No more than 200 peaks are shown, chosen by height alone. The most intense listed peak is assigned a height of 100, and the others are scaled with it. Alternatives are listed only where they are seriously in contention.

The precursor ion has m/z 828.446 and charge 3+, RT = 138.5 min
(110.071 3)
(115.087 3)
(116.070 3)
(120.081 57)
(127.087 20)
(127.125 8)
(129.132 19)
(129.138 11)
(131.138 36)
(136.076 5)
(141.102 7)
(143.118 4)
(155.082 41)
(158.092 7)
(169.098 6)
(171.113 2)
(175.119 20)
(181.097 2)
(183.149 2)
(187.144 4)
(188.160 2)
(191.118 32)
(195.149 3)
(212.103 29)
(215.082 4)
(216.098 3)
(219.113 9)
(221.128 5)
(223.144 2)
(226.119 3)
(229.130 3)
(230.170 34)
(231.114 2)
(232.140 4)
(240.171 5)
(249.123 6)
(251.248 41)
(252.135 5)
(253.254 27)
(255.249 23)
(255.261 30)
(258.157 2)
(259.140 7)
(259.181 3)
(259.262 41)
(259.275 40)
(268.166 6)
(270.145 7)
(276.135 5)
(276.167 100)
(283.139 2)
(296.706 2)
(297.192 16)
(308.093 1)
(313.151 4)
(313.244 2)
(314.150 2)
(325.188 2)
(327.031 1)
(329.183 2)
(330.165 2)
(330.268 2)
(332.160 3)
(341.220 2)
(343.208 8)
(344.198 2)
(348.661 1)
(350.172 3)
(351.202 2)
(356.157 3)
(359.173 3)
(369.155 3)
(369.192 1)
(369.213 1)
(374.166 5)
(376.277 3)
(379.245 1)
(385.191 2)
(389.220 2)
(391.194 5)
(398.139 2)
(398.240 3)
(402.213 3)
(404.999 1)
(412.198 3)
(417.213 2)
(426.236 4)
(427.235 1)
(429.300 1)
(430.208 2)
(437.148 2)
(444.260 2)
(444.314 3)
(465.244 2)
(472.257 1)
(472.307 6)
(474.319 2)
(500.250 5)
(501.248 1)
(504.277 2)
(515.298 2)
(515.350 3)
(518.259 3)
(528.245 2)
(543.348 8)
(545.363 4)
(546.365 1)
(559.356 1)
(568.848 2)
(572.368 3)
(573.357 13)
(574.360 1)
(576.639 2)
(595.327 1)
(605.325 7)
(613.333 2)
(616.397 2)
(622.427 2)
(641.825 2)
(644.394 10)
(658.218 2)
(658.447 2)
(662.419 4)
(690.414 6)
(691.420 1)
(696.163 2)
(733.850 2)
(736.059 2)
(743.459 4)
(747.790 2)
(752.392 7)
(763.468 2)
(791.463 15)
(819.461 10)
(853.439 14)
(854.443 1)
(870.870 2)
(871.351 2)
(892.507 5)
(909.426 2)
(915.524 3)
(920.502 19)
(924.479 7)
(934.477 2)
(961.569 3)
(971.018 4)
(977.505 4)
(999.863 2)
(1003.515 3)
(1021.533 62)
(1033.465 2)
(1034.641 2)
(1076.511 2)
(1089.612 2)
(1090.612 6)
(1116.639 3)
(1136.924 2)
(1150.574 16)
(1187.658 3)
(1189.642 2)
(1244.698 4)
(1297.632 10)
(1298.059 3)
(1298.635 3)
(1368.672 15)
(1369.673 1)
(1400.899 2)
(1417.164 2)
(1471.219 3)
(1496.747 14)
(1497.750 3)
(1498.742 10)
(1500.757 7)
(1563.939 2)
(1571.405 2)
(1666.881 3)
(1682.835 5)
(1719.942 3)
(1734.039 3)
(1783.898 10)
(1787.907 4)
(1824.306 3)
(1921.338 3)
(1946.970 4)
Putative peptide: AFGPGLTGGK[TMT6plex]AFEPATFTIDTR [high, 99%]
Modified residues: a TMT 6/10/11-plex tag on K10
Chemical formula: C111[13C]4H176N27[15N]O33
Intensity explained: 49%
Cleavages seen: 17 of 21
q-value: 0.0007
Protein: Calponin-homology (CH) domain-containing protein (MGAL_10B092334B, A0A8B6CEG0)
Location: 1294-1315
Order taken from the database: A1-F2, P4-G5, G8-K10
Ion assignments: y1 = 175.119 | y2 = 276.167 | y3 = 391.194 | y4 = 504.277 | y5 = 605.325 | y6 = 752.392 | y7 = 853.439 | y8 = 924.479 | y9 = 1021.533 | y10 = 1150.574 | y11 = 1297.632 | y12 = 1368.672 | y15 2+ = 920.502 | y16 2+ = 971.018 | b2 = 219.113 | b3 = 276.135 | b5 = 430.208 | y1-NH3 = 158.092 | y2-H2O = 258.157 | y2-NH3 = 259.140 | y3-NH3 = 374.166 | y9-H2O = 1003.515 | b5-H2O = 412.198 | a2 = 191.118 | a5 = 402.213 | internal-GPG = 212.103 | internal-TGG = 216.098 | internal-PAT-H2O = 252.135 | internal-PGL = 268.166 | internal-PAT = 270.145 | internal-GPGL = 325.188 | internal-GLTG = 329.183 | internal-TID = 330.165 | internal-TFT-H2O = 332.160 | internal-TFT = 350.172 | internal-FGPG = 359.173 | internal-PGLT = 369.213 | internal-PATF = 417.213 | internal-PGLTG = 426.236 | internal-GGK[TMT6plex] = 472.307 | internal-PATFT = 518.259 | internal-GGK[TMT6plex]A = 543.348 | internal-TGGK[TMT6plex] = 573.357 | imm F = 120.081 | cleaved tag = 230.170 | reporter = 127.125 | reporter = 129.132 | reporter = 129.138 | reporter = 131.138 | internal-PGLTG iso1 = 427.235 | internal-TGGK[TMT6plex] iso1 = 574.360 | y7 iso1 = 854.443 | y11 iso1 = 1298.635 | y12 iso1 = 1369.673

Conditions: Derived from Mytilus galloprovincialis. Sample details: run type: fraction series; material: hemocytes; tmt mix: 5 control and 5 Vibrio splendidus infected pools; fraction: high pH fraction 6. The proteins underwent trypsin digestion. MS used: LTQ Orbitrap Elite.